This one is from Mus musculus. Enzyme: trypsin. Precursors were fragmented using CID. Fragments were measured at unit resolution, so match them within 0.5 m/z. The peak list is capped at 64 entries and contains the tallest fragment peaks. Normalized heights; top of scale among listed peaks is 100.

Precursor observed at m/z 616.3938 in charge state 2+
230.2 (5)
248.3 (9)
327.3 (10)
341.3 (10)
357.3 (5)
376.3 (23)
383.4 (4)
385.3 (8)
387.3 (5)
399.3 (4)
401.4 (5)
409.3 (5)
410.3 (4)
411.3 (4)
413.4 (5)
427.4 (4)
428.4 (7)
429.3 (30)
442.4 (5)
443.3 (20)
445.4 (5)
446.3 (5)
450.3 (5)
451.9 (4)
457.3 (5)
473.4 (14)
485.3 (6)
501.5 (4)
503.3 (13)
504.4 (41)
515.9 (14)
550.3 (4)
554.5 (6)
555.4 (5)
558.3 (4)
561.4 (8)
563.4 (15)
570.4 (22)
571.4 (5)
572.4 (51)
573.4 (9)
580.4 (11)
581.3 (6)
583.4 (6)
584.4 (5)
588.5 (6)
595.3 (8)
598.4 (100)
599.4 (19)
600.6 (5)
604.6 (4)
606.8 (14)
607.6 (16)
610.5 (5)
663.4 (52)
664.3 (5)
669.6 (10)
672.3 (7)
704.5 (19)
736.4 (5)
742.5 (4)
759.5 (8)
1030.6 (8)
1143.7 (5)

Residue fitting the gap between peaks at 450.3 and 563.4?
Gap of 113.1 observed, consistent with residue mass 113.1 for leucine or isoleucine (L/I).

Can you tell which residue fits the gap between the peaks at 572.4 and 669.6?
The residue mass of proline (P) is 97.1, which matches the gap of 97.2.

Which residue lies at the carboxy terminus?
Lysine (K).

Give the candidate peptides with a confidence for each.
(tmt)-GYLPVPK(tmt) [very high]

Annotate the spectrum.
376.3 -> y1 | 473.4 -> y2 | 572.4 -> y3 | 669.6 -> y4 | 450.3 -> b2 | 563.4 -> b3 | 759.5 -> b5 | 554.5 -> y3-H2O | 607.6 -> parent-H2O++ | 573.4 -> y3 isotope

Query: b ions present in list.
b2, b3 and b5.

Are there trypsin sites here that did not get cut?
No, none.